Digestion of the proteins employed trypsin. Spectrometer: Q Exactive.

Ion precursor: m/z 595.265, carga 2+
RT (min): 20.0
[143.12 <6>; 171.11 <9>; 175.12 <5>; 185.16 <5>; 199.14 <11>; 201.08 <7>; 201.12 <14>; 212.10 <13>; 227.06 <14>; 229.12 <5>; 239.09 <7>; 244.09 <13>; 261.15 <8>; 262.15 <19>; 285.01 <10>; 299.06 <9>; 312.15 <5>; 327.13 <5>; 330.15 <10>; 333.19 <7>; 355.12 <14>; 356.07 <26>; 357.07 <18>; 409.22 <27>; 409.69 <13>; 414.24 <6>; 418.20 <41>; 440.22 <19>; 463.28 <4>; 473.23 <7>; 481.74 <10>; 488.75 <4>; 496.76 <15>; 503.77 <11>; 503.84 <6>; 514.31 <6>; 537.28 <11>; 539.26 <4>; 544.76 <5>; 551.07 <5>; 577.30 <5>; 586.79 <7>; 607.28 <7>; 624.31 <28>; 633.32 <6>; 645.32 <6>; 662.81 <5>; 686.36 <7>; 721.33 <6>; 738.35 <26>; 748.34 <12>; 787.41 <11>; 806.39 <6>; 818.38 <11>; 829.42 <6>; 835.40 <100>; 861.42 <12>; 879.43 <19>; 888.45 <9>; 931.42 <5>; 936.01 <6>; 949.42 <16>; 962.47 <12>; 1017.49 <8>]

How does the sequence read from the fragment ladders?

The precursor, m/z 595.265 with charge state 2+, has neutral mass 1188.515 Da.

y ions in order from the C-terminus, measured from water plus a proton (19.018):
y1 175.12: +156.10 = R
y2 262.15: +87.03 = S
y3 409.22: +147.07 = F
y5 624.31: +215.09 = perhaps N + T, or Q + S (order unknown)
y6 738.35: +114.04 = N
y7 835.40: +97.05 = P
Intact peptide (MH+) less the final y ion: 354.12 = a gap, not read here

b fragments, read from the N-terminus, starting with one proton (1.007):
b? 227.06: +226.05 = a gap, not read here
b? 355.12: +128.06 = Q

Partial sequence: (226.05 Da)QPN(215.09 Da)FSR.

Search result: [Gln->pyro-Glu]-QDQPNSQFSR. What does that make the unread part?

226.05: [Gln->pyro-Glu]-QD, 226.059 by calculation
215.09: SQ, 215.091 by calculation
Total: 1188.516 Da calculated, 1188.515 Da from the precursor.

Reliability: 99%
Annotated peaks: 175.12 y1; 262.15 y2; 409.22 y3; 624.31 y5; 738.35 y6; 835.40 y7; 418.20 y7++; 227.06 b2; 355.12 b3; 607.28 y5-NH3; 721.33 y6-NH3; 409.69 y7-NH3++; 473.23 y8-H2O++; 327.13 a3; 212.10 internal PN; 244.09 internal DQ